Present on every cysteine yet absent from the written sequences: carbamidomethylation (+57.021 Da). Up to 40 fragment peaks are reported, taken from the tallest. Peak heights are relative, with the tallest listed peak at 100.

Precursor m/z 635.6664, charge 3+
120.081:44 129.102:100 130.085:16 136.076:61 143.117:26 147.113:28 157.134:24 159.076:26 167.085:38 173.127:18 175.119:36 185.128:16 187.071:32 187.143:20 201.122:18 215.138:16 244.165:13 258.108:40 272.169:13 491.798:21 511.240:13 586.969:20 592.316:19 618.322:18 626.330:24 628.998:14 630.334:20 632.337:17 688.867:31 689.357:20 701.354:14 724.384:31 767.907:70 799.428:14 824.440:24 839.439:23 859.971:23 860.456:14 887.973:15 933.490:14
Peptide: GEALSALDSKANNLSSLSK
Reliability: highly likely, 90%
PTMs: none; Chemical formula: C79H137N23O31; Error: -4.0 ppm; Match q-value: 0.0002; Source protein: Vesicle-trafficking protein SEC22b (SEC22B, O75396); Protein positions: 160-178; Species: Homo sapiens; Residues the ladder does not order: G1-E2, D8-K10, A11-S18
Ion assignments:
129.10: y1-H2O+
130.09: y1-NH3+
147.11: y1+
159.08: a2+
187.07: b2+
258.11: b3+
632.34: y12++
688.87: y13++
724.38: y14++
767.91: y15++
824.44: y16++
859.97: y17++
933.49: y9+

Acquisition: Source species: Homo sapiens. The protease used was trypsin. Spectra were recorded on Orbitrap Fusion Lumos using HCD fragmentation.